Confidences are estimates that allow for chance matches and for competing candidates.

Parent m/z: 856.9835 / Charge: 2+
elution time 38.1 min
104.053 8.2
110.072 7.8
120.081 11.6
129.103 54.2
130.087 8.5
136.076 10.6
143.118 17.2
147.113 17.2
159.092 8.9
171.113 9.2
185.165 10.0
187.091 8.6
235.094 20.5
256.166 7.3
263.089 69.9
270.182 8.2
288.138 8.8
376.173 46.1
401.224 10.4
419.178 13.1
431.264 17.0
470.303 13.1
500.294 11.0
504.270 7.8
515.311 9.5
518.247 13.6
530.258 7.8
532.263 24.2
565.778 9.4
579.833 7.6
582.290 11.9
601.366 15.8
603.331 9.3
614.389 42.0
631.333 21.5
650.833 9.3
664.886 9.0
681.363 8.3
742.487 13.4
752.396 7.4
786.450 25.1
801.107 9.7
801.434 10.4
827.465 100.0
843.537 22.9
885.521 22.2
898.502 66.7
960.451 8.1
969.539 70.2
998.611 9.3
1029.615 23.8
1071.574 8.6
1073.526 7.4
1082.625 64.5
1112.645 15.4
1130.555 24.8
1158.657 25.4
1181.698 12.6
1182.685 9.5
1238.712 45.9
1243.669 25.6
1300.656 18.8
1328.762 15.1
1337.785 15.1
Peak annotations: 827.465 y8; 969.539 y10; 263.089 b2; 898.502 y9; 1082.625 y11; 129.103 y1-H2O; 376.173 b3; 1238.712 y13; 532.263 b5; 631.333 b6; 235.094 a2; 143.118 internal GI-CO; 147.113 y1; 431.264 y4; 601.366 y6; 1337.785 y14; 1181.698 y12; 582.290 internal PEGINA; 401.224 internal MIVG; 171.113 internal GI; 130.087 y1-NH3; 270.182 internal IVG; 104.053 immonium M; 504.270 a5; 256.166 internal VGV
Proposed peptide: MMIVGVLAAPEGINAVK 0.99
Chemical formula: C76H133N19O21S2
Calculated monoisotopic mass: 1711.9365 Da
Precursor mass error: +9.3 ppm
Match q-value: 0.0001
Protein match: Uracil phosphoribosyltransferase (upp, Q6LZE9)
Measured neutral mass: 1711.952 Da

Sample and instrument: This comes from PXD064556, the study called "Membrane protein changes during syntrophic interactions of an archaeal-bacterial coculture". Organisms in this study: Nitratidesulfovibrio vulgaris str. Hildenborough and Methanococcus maripaludis S2. The peptides come from proteins digested with trypsin. Precursors were fragmented using HCD; instrument: Orbitrap Exploris 480.